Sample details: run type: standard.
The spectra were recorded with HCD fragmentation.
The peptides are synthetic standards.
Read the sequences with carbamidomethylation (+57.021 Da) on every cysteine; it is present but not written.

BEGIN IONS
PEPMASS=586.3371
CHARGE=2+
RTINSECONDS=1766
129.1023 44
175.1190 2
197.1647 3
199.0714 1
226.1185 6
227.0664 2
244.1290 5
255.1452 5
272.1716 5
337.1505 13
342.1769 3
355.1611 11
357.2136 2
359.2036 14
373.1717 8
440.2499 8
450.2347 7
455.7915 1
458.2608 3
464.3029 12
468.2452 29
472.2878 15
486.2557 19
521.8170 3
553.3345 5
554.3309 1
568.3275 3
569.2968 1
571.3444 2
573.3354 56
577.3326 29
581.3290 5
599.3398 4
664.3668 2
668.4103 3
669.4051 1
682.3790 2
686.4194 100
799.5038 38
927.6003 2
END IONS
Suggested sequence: EDKILTISPR (prob. 99%)
Formula: C51H90N14O17; Monoisotopic mass: 1170.6608 Da; Explained intensity: 80%; Bonds covered: 9 of 9; Observed mass: 1170.660 Da; Residues whose order the peaks leave open: none
Fragment matches: 175.1190: y1; 272.1716: y2; 359.2036: y3; 472.2878: y4; 573.3354: y5; 686.4194: y6; 799.5038: y7; 927.6003: y8; 464.3029: y8²⁺; 521.8170: y9²⁺; 373.1717: b3; 486.2557: b4; 599.3398: b5; 255.1452: y2-NH3; 342.1769: y3-NH3; 668.4103: y6-H2O; 455.7915: y8-NH3²⁺; 227.0664: b2-H2O; 355.1611: b3-H2O; 468.2452: b4-H2O; 581.3290: b5-H2O; 682.3790: b6-H2O; 458.2608: a4; 571.3444: a5; 577.3326: precursor-H2O²⁺; 244.1290: internal-DK; 357.2136: internal-DKI